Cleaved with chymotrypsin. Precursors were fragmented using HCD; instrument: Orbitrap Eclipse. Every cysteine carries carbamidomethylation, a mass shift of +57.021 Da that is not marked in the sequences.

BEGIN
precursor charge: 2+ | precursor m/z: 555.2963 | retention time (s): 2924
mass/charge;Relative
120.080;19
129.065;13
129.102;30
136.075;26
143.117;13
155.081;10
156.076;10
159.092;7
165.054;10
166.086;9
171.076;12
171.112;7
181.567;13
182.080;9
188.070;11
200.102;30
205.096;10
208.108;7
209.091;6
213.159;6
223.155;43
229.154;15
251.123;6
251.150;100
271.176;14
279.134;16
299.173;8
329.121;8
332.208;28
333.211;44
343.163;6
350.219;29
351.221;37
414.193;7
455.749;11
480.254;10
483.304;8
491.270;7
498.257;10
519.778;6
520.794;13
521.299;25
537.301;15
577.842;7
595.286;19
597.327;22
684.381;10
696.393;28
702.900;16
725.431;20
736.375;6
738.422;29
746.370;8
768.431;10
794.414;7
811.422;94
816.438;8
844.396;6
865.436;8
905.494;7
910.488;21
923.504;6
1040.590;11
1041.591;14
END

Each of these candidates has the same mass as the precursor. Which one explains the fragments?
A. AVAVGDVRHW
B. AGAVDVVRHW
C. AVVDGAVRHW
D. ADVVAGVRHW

B

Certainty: very high, 99%
Assigned peaks: 129.065 b2; 159.092 immonium W; 200.102 b3; 205.096 y1; 271.176 a4; 299.173 b4; 343.163 int GAVD; 414.193 b5; 455.749 y7^2+; 491.270 y8^2+; 498.257 y3; 519.778 y9^2+; 597.327 y4; 696.393 y5; 768.431 b8; 811.422 y6; 905.494 b9; 910.488 y7